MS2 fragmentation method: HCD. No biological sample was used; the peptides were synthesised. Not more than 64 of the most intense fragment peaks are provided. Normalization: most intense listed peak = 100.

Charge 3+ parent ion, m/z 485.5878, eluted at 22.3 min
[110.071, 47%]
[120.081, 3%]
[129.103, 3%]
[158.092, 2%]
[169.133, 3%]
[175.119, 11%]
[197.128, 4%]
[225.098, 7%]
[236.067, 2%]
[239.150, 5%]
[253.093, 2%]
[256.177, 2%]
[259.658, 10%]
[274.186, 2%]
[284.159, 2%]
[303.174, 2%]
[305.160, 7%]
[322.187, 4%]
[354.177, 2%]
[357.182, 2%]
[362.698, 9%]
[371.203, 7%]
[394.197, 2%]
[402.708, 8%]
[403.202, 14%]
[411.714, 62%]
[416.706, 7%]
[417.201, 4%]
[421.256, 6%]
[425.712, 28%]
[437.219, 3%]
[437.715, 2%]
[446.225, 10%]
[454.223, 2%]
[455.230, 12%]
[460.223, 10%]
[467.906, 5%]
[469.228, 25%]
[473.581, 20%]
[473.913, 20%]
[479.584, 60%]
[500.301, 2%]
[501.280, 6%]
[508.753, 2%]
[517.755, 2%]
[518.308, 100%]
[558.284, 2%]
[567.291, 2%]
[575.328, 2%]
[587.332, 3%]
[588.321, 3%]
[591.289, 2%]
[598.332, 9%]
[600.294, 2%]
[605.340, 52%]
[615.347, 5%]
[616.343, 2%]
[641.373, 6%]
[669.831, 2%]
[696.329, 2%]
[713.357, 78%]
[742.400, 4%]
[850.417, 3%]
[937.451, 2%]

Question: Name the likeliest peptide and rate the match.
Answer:
1) VRDINDHSPVFR (secure)

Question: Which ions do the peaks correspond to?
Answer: immonium H = 110.071 | b2-NH3++ = 120.081 | y1-NH3+ = 158.092 | int. PV-CO = 169.133 | y1+ = 175.119 | int. PV = 197.128 | int. HS = 225.098 | b2-NH3+ = 239.150 | int. DH = 253.093 | b2+ = 256.177 | y4++ = 259.658 | int. SPV = 284.159 | y5++ = 303.174 | y2-NH3+ = 305.160 | y2+ = 322.187 | b3-NH3+ = 354.177 | b6++ = 357.182 | y6-H2O++ = 362.698 | b3+ = 371.203 | b7-H2O++ = 416.706 | b7-NH3++ = 417.201 | y3+ = 421.256 | b7++ = 425.712 | b8-H2O++ = 460.223 | b8++ = 469.228 | precursor-H2O+++ = 479.584 | y4-H2O+ = 500.301 | y4-NH3+ = 501.280 | b9-H2O++ = 508.753 | b9++ = 517.755 | y4+ = 518.308 | b10-H2O++ = 558.284 | b10++ = 567.291 | y5-H2O+ = 587.332 | y10-H2O++ = 591.289 | b5+ = 598.332 | y10++ = 600.294 | y5+ = 605.340 | y11-NH3++ = 669.831 | b6-NH3+ = 696.329 | b6+ = 713.357 | y6+ = 742.400 | b7+ = 850.417 | b8+ = 937.451

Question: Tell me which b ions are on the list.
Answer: b2, b3, b5, b6, b7, b8, b9 and b10.

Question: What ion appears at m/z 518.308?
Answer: Ion: y4+. m/z: 518.308. Corresponds to the last 4 residues (PVFR), charge 1+.

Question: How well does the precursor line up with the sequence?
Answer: theoretical_mz=485.5881; error=-0.7 ppm.